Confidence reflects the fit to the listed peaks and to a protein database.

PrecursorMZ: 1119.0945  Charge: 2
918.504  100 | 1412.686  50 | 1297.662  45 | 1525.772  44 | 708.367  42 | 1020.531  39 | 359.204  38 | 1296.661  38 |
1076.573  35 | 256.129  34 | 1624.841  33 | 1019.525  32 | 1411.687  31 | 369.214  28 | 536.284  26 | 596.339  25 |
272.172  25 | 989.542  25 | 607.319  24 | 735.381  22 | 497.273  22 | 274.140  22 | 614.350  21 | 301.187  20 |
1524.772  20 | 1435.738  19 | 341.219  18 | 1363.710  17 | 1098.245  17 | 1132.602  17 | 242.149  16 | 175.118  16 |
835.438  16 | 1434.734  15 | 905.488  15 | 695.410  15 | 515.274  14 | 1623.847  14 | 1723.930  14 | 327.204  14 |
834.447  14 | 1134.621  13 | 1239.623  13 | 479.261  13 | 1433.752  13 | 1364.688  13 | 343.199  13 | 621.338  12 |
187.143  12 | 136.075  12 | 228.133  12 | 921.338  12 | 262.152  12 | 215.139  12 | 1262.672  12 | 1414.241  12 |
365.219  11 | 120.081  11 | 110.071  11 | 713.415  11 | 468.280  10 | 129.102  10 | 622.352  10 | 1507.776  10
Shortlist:
1. TATIQVVIDGYSAPLTAGNFAK (prob. 99%)
Explained intensity: 58% | Protein: Cytochrome P450 monooxygenase 37 (KIW84_044339, A0A9D5AVA3) | Measured neutral mass: 2236.174 Da
Ion assignments:
918.504  100 = y9 | 1412.686  50 = y14 isotope | 1297.662  45 = y13 isotope | 1525.772  44 = ? | 708.367  42 = y7 | 1020.531  39 = ? | 359.204  38 = ? | 1296.661  38 = y13 |
1076.573  35 = y11 | 256.129  34 = b3-H2O | 1624.841  33 = ? | 1019.525  32 = ? | 1411.687  31 = y14 | 369.214  28 = b4-H2O | 536.284  26 = y5 | 596.339  25 = b6-H2O |
272.172  25 = ? | 989.542  25 = y10 | 607.319  24 = y6 | 735.381  22 = ? | 497.273  22 = b5-H2O | 274.140  22 = b3 | 614.350  21 = b6 | 301.187  20 = ? |
1524.772  20 = y15 | 1435.738  19 = ? | 341.219  18 = int. IQV | 1363.710  17 = ? | 1098.245  17 = ? | 1132.602  17 = ? | 242.149  16 = int. IQ | 175.118  16 = ? |
835.438  16 = ? | 1434.734  15 = ? | 905.488  15 = ? | 695.410  15 = b7-H2O | 515.274  14 = ? | 1623.847  14 = y16 | 1723.930  14 = ? | 327.204  14 = int. QVV |
834.447  14 = ? | 1134.621  13 = ? | 1239.623  13 = y12 | 479.261  13 = y4 | 1433.752  13 = ? | 1364.688  13 = ? | 343.199  13 = int. TIQ | 621.338  12 = ? |
187.143  12 = int. TI-CO | 136.075  12 = Y immonium | 228.133  12 = int. QV | 921.338  12 = ? | 262.152  12 = ? | 215.139  12 = int. TI | 1262.672  12 = ? | 1414.241  12 = ? |
365.219  11 = y3 | 120.081  11 = F immonium | 110.071  11 = ? | 713.415  11 = b7 | 468.280  10 = ? | 129.102  10 = y1-H2O | 622.352  10 = ? | 1507.776  10 = ?

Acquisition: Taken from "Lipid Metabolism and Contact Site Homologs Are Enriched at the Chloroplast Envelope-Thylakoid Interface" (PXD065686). The sample analysed here came from Lathyrus oleraceus. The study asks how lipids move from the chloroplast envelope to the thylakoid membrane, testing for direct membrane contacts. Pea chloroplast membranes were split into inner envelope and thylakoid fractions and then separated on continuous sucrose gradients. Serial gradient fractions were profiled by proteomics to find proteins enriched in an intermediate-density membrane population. Recorded for this sample: material: chloroplast membrane fraction; extract: sucrose gradient membrane fraction, in-gel tryptic digest. Protease: trypsin. Acquisition was done on Orbitrap Eclipse.